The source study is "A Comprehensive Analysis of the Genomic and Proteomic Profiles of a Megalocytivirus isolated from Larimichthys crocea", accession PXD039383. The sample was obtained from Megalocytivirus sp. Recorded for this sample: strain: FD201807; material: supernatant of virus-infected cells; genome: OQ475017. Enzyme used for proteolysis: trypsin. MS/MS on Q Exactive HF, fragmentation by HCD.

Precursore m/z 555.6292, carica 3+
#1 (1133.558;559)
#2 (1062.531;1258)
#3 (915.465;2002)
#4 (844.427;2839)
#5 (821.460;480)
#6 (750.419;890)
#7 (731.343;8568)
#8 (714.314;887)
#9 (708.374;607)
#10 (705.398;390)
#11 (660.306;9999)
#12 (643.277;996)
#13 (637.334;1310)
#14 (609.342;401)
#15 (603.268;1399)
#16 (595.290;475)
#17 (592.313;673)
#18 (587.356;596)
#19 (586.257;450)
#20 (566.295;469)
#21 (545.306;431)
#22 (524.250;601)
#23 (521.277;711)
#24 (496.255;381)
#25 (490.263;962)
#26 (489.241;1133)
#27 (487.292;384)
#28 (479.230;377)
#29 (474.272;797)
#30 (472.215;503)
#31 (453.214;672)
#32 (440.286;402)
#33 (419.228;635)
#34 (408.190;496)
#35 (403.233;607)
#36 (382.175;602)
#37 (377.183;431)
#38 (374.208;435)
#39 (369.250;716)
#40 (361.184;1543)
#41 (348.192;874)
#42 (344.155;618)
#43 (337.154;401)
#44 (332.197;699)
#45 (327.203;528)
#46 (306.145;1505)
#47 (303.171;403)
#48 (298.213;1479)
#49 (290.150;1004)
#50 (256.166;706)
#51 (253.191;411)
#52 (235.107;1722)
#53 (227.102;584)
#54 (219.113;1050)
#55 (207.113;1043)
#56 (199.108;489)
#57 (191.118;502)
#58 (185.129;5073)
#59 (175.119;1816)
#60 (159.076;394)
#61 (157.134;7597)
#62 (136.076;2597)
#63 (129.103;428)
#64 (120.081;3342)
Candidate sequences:
#1 ALLAYAFALAGNQE[Carbamidomethyl]R (90%)
PTMs: carbamidomethylation on E14
Theoretical neutral mass: 1663.8682 Da
Matched intensity: 80%
Cleavages seen: 11 of 14
Protein: Alpha-2-macroglobulin (A2M, Q7SIH1)
Protein positions: 1185-1199
Observed mass: 1663.866 Da
Order not fixed by the main ion series: A1-L2, Y5-A6, G11-N12
Fragment matches:
175.12,y1
361.18,y2
489.24,y3
660.31,y5
731.34,y6
844.43,y7
915.47,y8
1062.53,y9
185.13,b2
298.21,b3
369.25,b4
750.42,b7
821.46,b8
344.16,y2-NH3
472.22,y3-NH3
586.26,y4-NH3
643.28,y5-NH3
714.31,y6-NH3
157.13,a2
191.12,int AF-CO
207.11,int AY-CO
219.11,int AF
235.11,int AY
256.17,int ALA
290.15,int AFA
306.15,int AYA
332.20,int FAL
348.19,int LAY
382.18,int YAF
403.23,int AFAL
419.23,int LAYA
453.21,int AYAF
120.08,imm F
136.08,imm Y